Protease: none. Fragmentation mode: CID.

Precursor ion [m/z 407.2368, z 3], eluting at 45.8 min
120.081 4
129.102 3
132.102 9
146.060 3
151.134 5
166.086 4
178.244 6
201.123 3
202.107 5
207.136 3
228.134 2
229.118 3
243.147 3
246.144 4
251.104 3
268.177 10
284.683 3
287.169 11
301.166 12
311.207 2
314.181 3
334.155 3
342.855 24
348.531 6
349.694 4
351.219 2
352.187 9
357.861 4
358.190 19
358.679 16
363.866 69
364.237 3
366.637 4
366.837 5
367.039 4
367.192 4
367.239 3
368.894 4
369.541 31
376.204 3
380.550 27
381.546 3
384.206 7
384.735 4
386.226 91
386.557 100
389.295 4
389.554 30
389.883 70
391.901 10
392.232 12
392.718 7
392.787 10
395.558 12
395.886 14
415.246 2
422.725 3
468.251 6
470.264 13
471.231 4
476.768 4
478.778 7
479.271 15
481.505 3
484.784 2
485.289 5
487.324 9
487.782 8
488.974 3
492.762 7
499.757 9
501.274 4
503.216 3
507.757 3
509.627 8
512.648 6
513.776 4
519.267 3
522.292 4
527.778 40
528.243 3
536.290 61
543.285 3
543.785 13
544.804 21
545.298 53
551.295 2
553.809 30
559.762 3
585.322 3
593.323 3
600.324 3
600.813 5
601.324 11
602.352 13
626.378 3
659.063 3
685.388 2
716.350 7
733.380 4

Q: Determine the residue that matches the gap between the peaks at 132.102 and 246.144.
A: The peaks are 114.042 apart, matching asparagine (N) with residue mass 114.043.

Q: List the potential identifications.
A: KRFWDKLNL
Assignment confidence: very strong

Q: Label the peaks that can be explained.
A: 120.081 immonium F, 132.102 y1, 228.134 y2-H2O, 229.118 y2-NH3, 246.144 y2, 268.177 b2-NH3, 301.166 b4-NH3^2+, 358.190 b5-H2O^2+, 358.679 b5-NH3^2+, 367.192 b5^2+, 415.246 b3-NH3, 422.725 b6-NH3^2+, 468.251 y7^2+, 478.778 b7-H2O^2+, 479.271 b7-NH3^2+, 487.324 y4, 487.782 b7^2+, 536.290 b8-NH3^2+, 544.804 b8^2+, 585.322 y5-NH3, 601.324 b4-NH3, 602.352 y5, 716.350 b5-NH3, 733.380 b5

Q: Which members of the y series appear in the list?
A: y1, y2, y4, y5 and y7.

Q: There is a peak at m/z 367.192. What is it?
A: The signal at m/z 367.192 corresponds to b5^2+, namely the first 5 residues (KRFWD), charge 2+.

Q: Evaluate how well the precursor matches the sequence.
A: The expected m/z is 407.2364, making the error +1.0 ppm.

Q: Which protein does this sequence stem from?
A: Probable helicase senataxin (SETX, Q7Z333), residues 556 to 564.